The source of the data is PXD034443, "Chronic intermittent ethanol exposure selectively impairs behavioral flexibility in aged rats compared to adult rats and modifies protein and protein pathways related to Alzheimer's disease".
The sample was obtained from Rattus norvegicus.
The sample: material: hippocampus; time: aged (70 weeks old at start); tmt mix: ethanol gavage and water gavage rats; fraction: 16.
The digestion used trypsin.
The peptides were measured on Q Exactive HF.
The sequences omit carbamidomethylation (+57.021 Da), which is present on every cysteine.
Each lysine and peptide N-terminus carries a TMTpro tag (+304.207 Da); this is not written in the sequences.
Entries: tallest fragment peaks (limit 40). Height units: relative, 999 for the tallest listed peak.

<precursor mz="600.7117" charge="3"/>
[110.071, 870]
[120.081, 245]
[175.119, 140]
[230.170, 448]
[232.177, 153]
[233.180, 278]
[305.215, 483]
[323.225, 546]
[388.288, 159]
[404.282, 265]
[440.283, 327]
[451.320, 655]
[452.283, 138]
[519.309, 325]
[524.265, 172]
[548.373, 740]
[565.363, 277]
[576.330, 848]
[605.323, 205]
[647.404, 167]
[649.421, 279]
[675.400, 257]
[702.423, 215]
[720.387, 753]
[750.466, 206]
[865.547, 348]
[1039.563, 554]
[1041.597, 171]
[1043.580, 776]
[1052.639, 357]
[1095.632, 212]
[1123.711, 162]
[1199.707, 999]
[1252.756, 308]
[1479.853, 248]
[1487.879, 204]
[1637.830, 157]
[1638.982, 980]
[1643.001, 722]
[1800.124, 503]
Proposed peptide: KEWVTPK
Assignment confidence: 99%
PTMs: only the fixed ones
Chemical formula: C66[13C]21H141N13[15N]6O20
Protein: Poly [ADP-ribose] polymerase 1 (Parp1, P27008)
Position in protein: 332-338
Order not fixed by the main ion series: K1-W3
Assignments:
y1 451.32
y2 548.37
y3 649.42
b3 1052.64
b5 1252.76
p 1800.12
tag ion 305.22